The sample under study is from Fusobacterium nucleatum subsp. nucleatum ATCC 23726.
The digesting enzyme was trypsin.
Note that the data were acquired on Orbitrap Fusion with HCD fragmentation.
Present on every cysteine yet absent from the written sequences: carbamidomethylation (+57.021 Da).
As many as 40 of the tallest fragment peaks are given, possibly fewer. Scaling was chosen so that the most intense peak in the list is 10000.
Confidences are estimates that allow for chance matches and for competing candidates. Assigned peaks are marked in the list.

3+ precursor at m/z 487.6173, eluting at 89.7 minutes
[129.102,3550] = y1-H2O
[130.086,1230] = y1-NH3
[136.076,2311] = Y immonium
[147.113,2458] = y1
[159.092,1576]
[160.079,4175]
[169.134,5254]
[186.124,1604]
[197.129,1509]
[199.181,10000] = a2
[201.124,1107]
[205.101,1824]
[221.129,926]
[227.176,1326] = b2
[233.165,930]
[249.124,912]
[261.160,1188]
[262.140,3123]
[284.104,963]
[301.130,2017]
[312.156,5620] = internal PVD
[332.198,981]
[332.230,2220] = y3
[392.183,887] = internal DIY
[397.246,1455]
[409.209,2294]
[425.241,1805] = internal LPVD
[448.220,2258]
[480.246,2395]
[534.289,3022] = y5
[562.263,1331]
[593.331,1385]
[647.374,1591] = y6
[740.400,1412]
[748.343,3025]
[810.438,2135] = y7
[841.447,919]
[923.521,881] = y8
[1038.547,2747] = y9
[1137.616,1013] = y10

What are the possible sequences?
1. LLPVDIYLSDGKK [confident]
Probably mixed in: MTFLAFDK (2+), giving 262.140 -> y2, 409.209 -> y3, 480.246 -> y4, 593.331 -> y5, 740.400 -> y6, 841.447 -> y7